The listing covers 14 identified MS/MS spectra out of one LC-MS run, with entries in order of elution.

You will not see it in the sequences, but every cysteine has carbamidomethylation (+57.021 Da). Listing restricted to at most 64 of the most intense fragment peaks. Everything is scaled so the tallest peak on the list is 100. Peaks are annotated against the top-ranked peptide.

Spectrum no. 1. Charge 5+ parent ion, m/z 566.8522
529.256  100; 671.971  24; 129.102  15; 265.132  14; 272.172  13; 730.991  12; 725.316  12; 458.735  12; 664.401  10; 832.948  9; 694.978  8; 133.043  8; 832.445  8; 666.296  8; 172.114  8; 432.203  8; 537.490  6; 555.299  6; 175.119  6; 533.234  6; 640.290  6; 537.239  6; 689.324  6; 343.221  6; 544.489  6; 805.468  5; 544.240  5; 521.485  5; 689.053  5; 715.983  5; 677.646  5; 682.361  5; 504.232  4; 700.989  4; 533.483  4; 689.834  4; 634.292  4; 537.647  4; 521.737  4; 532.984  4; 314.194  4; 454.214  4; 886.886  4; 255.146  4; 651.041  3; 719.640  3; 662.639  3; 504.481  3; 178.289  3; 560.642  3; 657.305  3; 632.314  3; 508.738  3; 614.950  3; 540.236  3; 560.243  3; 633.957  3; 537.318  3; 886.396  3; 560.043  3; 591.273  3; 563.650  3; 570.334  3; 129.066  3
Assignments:
  129.066 internal-AG
  133.043 Imm-C(cam)
  175.119 y1
  255.146 y2-NH3
  265.132 y4^2+
  272.172 y2
  432.203 y3
  529.256 y4
  555.299 b5-NH3
  591.273 b14^3+
  614.950 b15^3+
  632.314 b10^2+
  633.957 b16^3+
  634.292 b16^3+ isotope
  640.290 y5-NH3
  671.971 b17^3+
  725.316 b18^3+
  886.396 b14^2+
Sequence: KLLCGHHKCENPCHAGNCQPCPR
Confidence: almost certain, 99%
Could also be: nothing close

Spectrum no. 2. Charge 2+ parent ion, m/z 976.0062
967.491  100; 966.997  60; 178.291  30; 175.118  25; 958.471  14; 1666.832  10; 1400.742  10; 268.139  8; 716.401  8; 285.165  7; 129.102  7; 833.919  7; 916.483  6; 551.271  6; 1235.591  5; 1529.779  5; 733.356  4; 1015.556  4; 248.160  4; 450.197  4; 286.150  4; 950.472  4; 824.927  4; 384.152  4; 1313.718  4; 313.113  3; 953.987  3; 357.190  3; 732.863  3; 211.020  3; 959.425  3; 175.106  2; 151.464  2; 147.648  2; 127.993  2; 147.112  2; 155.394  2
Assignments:
  175.118 y1
  268.139 b2-NH3
  285.165 b2
  286.150 y2-NH3
  357.190 y3-NH3
  551.271 b4
  716.401 y7
  732.863 b14^2+
  824.927 b16^2+
  833.919 y16^2+
  916.483 y9
  966.997 precursor-H2O^2+
  967.491 precursor-NH3^2+
  1015.556 y10
  1235.591 b11
  1313.718 y13
  1400.742 y14
  1529.779 y15
  1666.832 y16
Sequence: QRHESGQLVAETGALAQR
Confidence: almost certain, 99%
Could also be: nothing close

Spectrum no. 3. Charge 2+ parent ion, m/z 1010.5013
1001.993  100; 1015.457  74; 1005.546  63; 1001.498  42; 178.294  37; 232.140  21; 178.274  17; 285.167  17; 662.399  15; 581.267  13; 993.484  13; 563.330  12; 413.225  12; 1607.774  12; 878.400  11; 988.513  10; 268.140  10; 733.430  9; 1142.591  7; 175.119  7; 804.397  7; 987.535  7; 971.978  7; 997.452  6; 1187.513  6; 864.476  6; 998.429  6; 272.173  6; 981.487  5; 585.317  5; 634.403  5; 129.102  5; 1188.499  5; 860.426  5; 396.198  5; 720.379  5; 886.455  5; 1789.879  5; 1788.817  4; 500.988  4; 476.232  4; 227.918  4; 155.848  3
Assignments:
  175.119 y1
  232.140 y2
  268.140 b2-NH3
  285.167 b2
  396.198 b3-NH3
  413.225 b3
  581.267 y5
  720.379 b13^2+
  804.397 y15^2+
  878.400 y8
  987.535 b9-H2O
  988.513 b9-NH3
  997.452 y9-H2O
  998.429 y9-NH3
  1001.498 precursor-H2O^2+
  1001.993 precursor-NH3^2+
  1005.546 b9
  1015.457 y9
  1187.513 y11
  1607.774 y15
Sequence: QRQPPLLGDHPAEYGEGR
Confidence: highly likely, 90%
Could also be: nothing close

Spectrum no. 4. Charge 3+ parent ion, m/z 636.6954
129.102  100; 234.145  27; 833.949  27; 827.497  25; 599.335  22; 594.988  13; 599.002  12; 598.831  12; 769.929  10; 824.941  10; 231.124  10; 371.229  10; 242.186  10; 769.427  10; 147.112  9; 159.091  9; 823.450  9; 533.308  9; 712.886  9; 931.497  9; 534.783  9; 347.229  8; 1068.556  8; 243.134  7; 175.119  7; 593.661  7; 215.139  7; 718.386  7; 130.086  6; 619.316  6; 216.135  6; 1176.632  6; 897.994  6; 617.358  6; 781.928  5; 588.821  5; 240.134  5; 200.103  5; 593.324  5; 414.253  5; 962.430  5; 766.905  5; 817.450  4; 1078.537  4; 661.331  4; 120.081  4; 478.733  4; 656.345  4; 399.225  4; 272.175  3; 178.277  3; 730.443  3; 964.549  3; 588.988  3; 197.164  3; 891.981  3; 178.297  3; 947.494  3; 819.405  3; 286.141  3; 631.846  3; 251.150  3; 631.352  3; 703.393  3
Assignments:
  129.102 y1-H2O
  130.086 y1-NH3
  147.112 y1
  159.091 Imm-W
  216.135 y2-H2O
  234.145 y2
  242.186 b2
  347.229 y3
  371.229 b3
  533.308 y4
  534.783 y9^2+
  598.831 y10^2+
  599.002 y15^3+
  599.335 y15^3+ isotope
  631.846 b11^2+
  656.345 y11^2+
  712.886 y12^2+
  769.427 y13^2+
  769.929 y13^2+ isotope
  817.450 y7
  824.941 y14-H2O^2+
  833.949 y14^2+
  897.994 y15^2+
  931.497 y8
  1068.556 y9
Sequence: IKEILDKHNNGIWISK
Confidence: almost certain, 99%
Could also be: nothing close
Probable co-eluting peptide: KHLEINPDHPIVETLR/3 at m/z 637.69, with y1 175.119, y5 617.358, y6 730.443, y7 827.497, b8 947.494, y10 1176.632

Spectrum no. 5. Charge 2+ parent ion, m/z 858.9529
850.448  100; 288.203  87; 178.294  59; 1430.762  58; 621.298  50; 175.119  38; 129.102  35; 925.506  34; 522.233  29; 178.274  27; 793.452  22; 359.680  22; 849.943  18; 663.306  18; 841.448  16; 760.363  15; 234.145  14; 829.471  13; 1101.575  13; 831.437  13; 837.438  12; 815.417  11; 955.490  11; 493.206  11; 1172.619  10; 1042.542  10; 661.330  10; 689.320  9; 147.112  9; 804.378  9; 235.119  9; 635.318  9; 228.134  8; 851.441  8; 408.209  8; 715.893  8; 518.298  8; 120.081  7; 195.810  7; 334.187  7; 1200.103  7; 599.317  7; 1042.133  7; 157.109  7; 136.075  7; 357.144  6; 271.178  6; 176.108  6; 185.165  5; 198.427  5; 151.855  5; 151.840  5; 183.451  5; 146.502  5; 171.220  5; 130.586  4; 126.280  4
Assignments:
  157.109 y1-H2O
  175.119 y1
  228.134 internal-VAG
  271.178 y2-NH3
  288.203 y2
  408.209 b8^2+
  815.417 b8
  849.943 precursor-H2O^2+
  850.448 precursor-NH3^2+
  1042.542 b11
  1101.575 y10
  1172.619 y11
Sequence: RSVMAAAQVAGLNCLR
Confidence: highly likely, 90%
Could also be: nothing close

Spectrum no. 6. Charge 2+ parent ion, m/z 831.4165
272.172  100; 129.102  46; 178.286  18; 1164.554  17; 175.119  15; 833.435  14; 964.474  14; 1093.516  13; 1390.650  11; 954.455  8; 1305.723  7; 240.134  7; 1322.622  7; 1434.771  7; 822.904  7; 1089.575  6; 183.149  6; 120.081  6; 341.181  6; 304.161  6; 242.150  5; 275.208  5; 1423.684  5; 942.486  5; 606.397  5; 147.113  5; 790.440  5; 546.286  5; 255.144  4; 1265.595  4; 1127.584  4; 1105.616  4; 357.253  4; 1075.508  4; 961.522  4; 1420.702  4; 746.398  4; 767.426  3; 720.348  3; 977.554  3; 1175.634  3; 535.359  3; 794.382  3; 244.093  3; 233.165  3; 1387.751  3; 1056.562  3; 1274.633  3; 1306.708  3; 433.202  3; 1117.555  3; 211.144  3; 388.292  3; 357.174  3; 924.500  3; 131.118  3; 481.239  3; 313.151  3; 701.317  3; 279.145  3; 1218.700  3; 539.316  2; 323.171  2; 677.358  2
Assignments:
  120.081 Imm-F
  175.119 y1
  242.150 b2
  244.093 internal-QD
  255.144 y2-NH3
  272.172 y2
  357.174 b3
  701.317 b6
  720.348 y5
  822.904 precursor-NH3^2+
  833.435 y6
  942.486 b8
  961.522 y7
  1089.575 b9
  1390.650 b11
  1420.702 y11
Sequence: LQDTQDKLFWDPR
Confidence: almost certain, 99%
Could also be: nothing close

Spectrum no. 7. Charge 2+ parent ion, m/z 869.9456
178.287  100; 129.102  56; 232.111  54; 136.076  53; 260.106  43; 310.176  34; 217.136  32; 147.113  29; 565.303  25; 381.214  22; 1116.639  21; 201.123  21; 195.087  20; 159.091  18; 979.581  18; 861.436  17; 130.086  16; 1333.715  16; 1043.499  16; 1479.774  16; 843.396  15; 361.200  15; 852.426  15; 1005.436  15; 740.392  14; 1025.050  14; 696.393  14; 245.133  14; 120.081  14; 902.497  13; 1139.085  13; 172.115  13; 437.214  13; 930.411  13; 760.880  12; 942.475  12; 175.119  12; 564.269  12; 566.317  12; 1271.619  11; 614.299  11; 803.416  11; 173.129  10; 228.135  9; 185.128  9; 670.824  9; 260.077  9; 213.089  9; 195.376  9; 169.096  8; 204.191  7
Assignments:
  120.081 Imm-F
  129.102 y1-H2O
  130.086 y1-NH3
  136.076 Imm-Y
  147.113 y1
  185.128 internal-LA
  195.087 internal-HG
  232.111 a2
  260.106 b2
  310.176 y2
  381.214 y3
  437.214 internal-EHGL
  614.299 b11-H2O^2+
  696.393 y6
  740.392 y13^2+
  861.436 precursor-NH3^2+
  930.411 b8
  979.581 y9
  1043.499 b9
  1116.639 y10
  1479.774 y13
Sequence: CVFSEHGLLTTLAYK
Confidence: almost certain, 99%
Could also be: nothing close

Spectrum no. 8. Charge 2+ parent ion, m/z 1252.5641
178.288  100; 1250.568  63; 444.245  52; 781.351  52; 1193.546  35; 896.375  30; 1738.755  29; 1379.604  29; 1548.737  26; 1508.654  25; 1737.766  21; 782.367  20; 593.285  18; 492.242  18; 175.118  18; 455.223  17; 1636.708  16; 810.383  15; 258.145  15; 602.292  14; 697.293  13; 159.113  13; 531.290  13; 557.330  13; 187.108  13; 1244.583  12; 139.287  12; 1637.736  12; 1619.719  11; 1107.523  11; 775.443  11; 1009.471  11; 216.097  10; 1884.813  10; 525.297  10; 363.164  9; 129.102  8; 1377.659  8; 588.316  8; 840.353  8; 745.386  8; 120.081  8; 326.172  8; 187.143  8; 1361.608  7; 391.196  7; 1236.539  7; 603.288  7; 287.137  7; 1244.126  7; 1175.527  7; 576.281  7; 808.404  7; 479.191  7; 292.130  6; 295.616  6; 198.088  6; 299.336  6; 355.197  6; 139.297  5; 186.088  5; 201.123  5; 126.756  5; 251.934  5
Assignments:
  120.081 Imm-F
  159.113 a2
  175.118 y1
  187.108 b2
  198.088 internal-SQ-H2O
  201.123 internal-SI
  216.097 internal-SQ
  258.145 b3
  287.137 y2-NH3
  355.197 internal-GPSI
  363.164 internal-SQF
  391.196 y3
  455.223 b5-H2O
  492.242 y4
  593.285 y5
  602.292 b6-H2O
  603.288 b6-NH3
  781.351 y7
  896.375 y8
  1009.471 y9
  1107.523 b10-H2O
  1175.527 y11-H2O
  1193.546 y11
  1236.539 b11-H2O
  1250.568 y12
  1361.608 y13-H2O
  1379.604 y13
  1508.654 y14
  1636.708 y15
  1737.766 y16
  1738.755 y16 isotope
  1884.813 y17
Sequence: SVASQFFTQEEGPSIDGMTTSER
Confidence: almost certain, 99%
Could also be: nothing close

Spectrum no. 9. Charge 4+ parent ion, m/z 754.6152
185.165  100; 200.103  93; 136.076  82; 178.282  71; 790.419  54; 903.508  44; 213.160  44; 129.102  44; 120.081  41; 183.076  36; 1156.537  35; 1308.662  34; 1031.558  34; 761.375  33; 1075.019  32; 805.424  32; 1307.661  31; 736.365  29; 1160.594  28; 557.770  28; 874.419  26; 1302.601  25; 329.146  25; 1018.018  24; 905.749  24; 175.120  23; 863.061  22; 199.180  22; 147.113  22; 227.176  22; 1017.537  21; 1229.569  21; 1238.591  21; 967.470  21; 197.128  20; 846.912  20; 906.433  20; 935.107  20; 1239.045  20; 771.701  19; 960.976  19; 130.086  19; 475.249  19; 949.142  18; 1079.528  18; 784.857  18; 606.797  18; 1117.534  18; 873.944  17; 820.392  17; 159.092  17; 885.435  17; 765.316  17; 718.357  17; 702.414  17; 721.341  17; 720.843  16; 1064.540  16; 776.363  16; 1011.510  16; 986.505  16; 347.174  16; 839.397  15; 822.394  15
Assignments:
  129.102 y1-H2O
  130.086 y1-NH3
  136.076 Imm-Y
  147.113 y1
  185.165 a2
  213.160 b2
  329.146 internal-AQE
  475.249 y4
  846.912 y14^2+
  935.107 y23^3+
  960.976 y16^2+
  1075.019 y18^2+
  1156.537 y19^2+
  1229.569 y20-NH3^2+
  1302.601 y21^2+
  1308.662 y11
Sequence: LVAQEYYEVLDHCSSILNKYDDNVK
Confidence: highly likely, 90%
Could also be: nothing close

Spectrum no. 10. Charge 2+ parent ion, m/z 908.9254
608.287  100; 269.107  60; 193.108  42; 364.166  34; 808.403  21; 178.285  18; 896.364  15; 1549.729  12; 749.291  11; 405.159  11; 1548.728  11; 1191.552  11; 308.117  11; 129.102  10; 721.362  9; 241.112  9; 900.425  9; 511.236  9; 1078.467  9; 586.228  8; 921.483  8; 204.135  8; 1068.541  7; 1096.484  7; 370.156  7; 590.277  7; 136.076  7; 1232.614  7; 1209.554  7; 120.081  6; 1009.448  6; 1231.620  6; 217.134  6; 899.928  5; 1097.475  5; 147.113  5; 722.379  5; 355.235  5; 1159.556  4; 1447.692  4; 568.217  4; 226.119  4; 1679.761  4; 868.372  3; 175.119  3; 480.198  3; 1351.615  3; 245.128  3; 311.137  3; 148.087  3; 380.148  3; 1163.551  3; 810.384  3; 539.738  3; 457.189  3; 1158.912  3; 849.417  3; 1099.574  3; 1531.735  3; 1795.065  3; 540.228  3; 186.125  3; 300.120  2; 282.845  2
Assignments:
  120.081 Imm-F
  129.102 y1-H2O
  136.076 Imm-Y
  147.113 y1
  186.125 y2-H2O
  204.135 y2
  217.134 internal-PF-CO
  241.112 a2
  245.128 internal-PF
  269.107 b2
  311.137 internal-YF
  364.166 y3
  370.156 b3
  380.148 internal-SEY
  405.159 internal-PFC
  457.189 b4
  511.236 y4
  539.738 b9-H2O^2+
  568.217 b5-H2O
  586.228 b5
  608.287 y5
  721.362 y6
  749.291 b6
  808.403 y7
  868.372 a7
  896.364 b7
  899.928 precursor-H2O^2+
  900.425 precursor-H2O^2+ isotope
  921.483 y8
  1009.448 b8
  1068.541 y9
  1078.467 b9-H2O
  1096.484 b9
  1191.552 b10-H2O
  1209.554 b10
  1231.620 y10
  1232.614 y10 isotope
  1447.692 y12
  1531.735 y13-NH3
  1548.728 y13
  1549.729 y13 isotope
  1679.761 y14
Sequence: HMTSEYFISLPFCGK
Confidence: almost certain, 99%
Could also be: nothing close

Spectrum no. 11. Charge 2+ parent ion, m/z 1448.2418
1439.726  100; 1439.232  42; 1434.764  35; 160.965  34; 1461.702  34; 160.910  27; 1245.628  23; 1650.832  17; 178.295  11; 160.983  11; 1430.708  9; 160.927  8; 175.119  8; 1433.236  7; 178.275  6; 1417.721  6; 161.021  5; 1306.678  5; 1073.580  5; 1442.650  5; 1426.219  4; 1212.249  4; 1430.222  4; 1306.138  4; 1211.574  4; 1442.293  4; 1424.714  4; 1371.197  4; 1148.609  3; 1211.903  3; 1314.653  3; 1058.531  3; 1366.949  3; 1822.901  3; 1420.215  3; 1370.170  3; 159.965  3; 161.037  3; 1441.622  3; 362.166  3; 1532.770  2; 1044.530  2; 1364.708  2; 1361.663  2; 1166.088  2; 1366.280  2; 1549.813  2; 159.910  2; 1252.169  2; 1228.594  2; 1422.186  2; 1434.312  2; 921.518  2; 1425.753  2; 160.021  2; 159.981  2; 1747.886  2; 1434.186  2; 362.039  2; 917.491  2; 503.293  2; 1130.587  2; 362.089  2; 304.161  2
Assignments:
  175.119 y1
  503.293 y5
  917.491 b9
  921.518 y9
  1044.530 b20^2+
  1058.531 y20^2+
  1073.580 b10
  1130.587 b11
  1166.088 y22^2+
  1228.594 b12-NH3
  1245.628 b12
  1306.138 y25-NH3^2+
  1314.653 y25^2+
  1371.197 y26^2+
  1417.721 y14-NH3
  1434.764 y14
  1439.232 precursor-H2O^2+
  1439.726 precursor-NH3^2+
  1461.702 b14
  1532.770 y15-NH3
  1549.813 y15
  1650.832 y16
  1747.886 y17-H2O
  1822.901 y18
Sequence: GPLPLSSQHRGDTDQASNILASFGLSAR
Confidence: almost certain, 99%
Could also be: nothing close

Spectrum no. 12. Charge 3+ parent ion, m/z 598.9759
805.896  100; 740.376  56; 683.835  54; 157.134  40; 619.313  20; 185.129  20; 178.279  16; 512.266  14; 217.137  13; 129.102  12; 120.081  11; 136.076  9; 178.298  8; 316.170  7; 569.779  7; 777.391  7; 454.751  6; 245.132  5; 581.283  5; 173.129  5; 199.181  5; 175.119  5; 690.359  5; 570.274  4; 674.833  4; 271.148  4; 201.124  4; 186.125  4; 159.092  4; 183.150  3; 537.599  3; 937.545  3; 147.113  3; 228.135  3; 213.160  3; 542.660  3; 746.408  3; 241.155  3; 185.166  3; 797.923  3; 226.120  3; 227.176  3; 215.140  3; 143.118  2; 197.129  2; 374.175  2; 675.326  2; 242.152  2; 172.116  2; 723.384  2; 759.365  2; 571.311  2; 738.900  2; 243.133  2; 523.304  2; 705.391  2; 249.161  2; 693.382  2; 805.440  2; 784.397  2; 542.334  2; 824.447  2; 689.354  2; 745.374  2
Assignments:
  136.076 Imm-Y
  157.134 a2
  175.119 y1
  185.129 b2
  215.140 internal-IE-CO
  217.137 internal-IM-CO
  243.133 internal-IE
  245.132 internal-IM
  316.170 b3
  374.175 internal-MIE
  454.751 y7^2+
  512.266 y8^2+
  537.599 y13^3+
  569.779 y9^2+
  619.313 y10^2+
  674.833 y11-H2O^2+
  675.326 y11-NH3^2+
  683.835 y11^2+
  740.376 y12^2+
  805.896 y13^2+
Sequence: AIMIEVDDRTEAYLR
Confidence: almost certain, 99%
Could also be: nothing close

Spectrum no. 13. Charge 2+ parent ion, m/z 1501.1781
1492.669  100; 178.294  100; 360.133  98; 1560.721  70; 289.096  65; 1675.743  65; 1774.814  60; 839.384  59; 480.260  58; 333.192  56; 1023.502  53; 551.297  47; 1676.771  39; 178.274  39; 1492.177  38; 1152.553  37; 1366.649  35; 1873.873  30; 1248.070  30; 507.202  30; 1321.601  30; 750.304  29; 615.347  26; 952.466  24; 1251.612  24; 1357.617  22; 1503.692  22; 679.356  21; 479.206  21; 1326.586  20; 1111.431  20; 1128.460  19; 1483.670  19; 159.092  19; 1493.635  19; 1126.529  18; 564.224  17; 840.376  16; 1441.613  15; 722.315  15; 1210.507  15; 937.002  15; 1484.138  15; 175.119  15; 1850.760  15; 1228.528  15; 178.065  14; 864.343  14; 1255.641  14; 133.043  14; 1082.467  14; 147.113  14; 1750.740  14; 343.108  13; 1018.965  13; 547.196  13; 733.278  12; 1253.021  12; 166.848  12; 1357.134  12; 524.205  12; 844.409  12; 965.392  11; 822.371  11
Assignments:
  133.043 a1
  147.113 y1
  159.092 Imm-W
  289.096 b2
  333.192 y2
  343.108 b3-NH3
  360.133 b3
  479.206 a4
  480.260 y3
  507.202 b4
  547.196 b5-NH3
  551.297 y4
  564.224 b5
  679.356 y5
  733.278 b6-NH3
  750.304 b6
  822.371 y6-NH3
  839.384 y6
  864.343 b7
  952.466 y7
  965.392 b8
  1018.965 y17^2+
  1023.502 y8
  1111.431 b9-NH3
  1126.529 y19^2+
  1128.460 b9
  1152.553 y9
  1210.507 b10-NH3
  1248.070 y21^2+
  1251.612 y10
  1253.021 b22-NH3^2+
  1321.601 y22^2+
  1326.586 b11
  1357.134 y23^2+
  1366.649 y11
  1441.613 b12
  1492.177 precursor-H2O^2+
  1492.669 precursor-NH3^2+
  1503.692 y12
  1560.721 y13
  1675.743 y14
  1750.740 b15
  1774.814 y15
  1873.873 y16
Sequence: CQAFGWNTYVVDGHDVEALCQAFWK
Confidence: almost certain, 99%
Could also be: nothing close

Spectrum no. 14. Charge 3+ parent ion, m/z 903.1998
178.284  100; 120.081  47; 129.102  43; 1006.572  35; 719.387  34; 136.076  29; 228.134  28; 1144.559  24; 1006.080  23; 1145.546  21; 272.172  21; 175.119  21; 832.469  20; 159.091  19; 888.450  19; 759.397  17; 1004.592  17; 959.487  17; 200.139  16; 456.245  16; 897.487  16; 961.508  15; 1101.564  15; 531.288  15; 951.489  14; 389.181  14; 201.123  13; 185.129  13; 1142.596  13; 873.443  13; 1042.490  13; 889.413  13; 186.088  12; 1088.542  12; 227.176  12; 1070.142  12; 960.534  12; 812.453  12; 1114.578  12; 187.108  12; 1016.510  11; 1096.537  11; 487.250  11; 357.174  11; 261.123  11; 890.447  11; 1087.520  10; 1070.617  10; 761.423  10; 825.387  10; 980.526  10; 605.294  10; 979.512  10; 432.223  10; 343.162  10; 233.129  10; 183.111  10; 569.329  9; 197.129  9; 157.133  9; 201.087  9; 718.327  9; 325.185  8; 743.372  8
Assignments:
  120.081 Imm-F
  175.119 y1
  200.139 a2
  228.134 b2
  343.162 b3
  456.245 b4
  569.329 b5
  719.387 y6
  761.423 b14^2+
  832.469 y7
  1006.080 y18^2+
  1070.142 y19^2+
Sequence: NLDLLKPLEVLGSEILKLPFNSVR
Confidence: highly likely, 90%
Could also be: nothing close

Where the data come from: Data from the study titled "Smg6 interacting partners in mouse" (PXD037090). The sample was obtained from Mus musculus. Conditions of this sample: material: chromatoid body from testis; genotype: control (Smg6 floxed, Ngn3-Cre negative); extract: DDX4 immunoprecipitation (chromatoid body isolation). Digestion of the proteins employed trypsin. MS/MS on LTQ Orbitrap Elite, fragmentation by HCD.